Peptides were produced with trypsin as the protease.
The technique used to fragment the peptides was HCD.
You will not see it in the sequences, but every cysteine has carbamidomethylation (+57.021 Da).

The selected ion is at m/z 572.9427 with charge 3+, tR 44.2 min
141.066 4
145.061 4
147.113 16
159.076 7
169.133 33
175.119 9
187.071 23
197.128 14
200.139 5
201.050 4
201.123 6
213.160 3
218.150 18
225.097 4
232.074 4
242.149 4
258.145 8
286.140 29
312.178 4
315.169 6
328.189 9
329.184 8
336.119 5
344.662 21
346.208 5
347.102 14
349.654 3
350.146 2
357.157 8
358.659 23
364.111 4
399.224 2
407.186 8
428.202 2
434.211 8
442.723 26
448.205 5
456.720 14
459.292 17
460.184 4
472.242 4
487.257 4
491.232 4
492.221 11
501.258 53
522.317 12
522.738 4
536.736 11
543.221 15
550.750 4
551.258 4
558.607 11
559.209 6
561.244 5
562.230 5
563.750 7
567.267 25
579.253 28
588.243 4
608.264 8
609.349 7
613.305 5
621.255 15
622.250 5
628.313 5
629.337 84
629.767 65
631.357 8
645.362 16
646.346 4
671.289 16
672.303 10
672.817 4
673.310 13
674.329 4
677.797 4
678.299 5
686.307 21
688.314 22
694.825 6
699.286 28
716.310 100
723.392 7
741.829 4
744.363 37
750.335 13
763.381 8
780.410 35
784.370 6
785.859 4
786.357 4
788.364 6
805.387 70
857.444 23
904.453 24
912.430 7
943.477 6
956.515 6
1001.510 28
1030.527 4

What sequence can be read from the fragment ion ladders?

The precursor is at m/z 572.9427, its charge is 3+, and its neutral mass is 1715.806 Da.

y series | from C-terminus | start H2O + H+ (19.018):
y1 147.113: +128.095 = K
y2 218.150: +71.037 = A
y3 346.208: +128.058 = Q
y4 459.292: +113.084 = L/I
y? 645.362: +186.070 = possibly W, or A + D, or E + G
y? 805.387: +160.025 = C(+57.02)
y? 904.453: +99.066 = V
y? 1001.510: +97.057 = P
What is left from the last y ion to MH+: 715.30 = a gap, not read here

The b ladder begins at 1.007 (a proton) and is read from the N-terminus:
b? 492.221: +491.214 = a gap, not read here
b? 579.253: +87.032 = S
b? 716.310: +137.057 = H
b? 912.430: +196.120 = possibly P + V

So far the sequence reads {491.214}SHPVC{186.070}LQAK, with masses in place of the unread parts. Each L may be isoleucine.

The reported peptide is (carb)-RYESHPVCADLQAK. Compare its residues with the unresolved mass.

The gap of 491.214 is (carb)-RYE, calculated 491.213.
The gap of 186.070 is AD, calculated 186.064.
Peptide mass: 1715.805 Da (calculated).

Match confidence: almost certain
Assigned peaks: {"y1 +K": 147.113, "y2 +A": 218.150, "y3 +Q": 346.208, "y4 +L": 459.292, "y6 +AD": 645.362, "y7 +C": 805.387, "y8 +V": 904.453, "y9 +P": 1001.510, "y9^2": 501.258, "y11^2 +SH": 613.305, "b3 +(carb)-RYE": 492.221, "b4 +S": 579.253, "b5 +H": 716.310, "b5^2": 358.659, "b6^2 +P": 407.186, "b7 +V": 912.430, "b7^2": 456.720, "b8^2 +C": 536.736, "b10^2 +AD": 629.767, "b11^2 +L": 686.307, "b12^2 +Q": 750.335, "b13^2 +A": 785.859, "y2-H2O": 200.139, "y2-NH3": 201.123, "y3-NH3": 329.184, "y7-NH3": 788.364, "b4-H2O": 561.244, "b4-NH3": 562.230, "b5-NH3": 699.286, "b5-H2O^2": 349.654, "b5-NH3^2": 350.146, "b7-NH3^2": 448.205, "b10-NH3^2": 621.255, "b11-NH3^2": 677.797, "b12-NH3^2": 741.829, "a4": 551.258, "a5": 688.314, "prec-NH3^3": 567.267, "internal AD-CO": 159.076, "internal PV-CO": 169.133, "internal AD": 187.071, "internal PV": 197.128, "internal SH": 225.097, "internal CA": 232.074, "internal LQ": 242.149, "internal CAD": 347.102, "internal PVC": 357.157, "internal CADL": 460.184, "internal PVCAD": 543.221, "b11-NH3^2 iso1": 678.299, "b13^2 iso1": 786.357}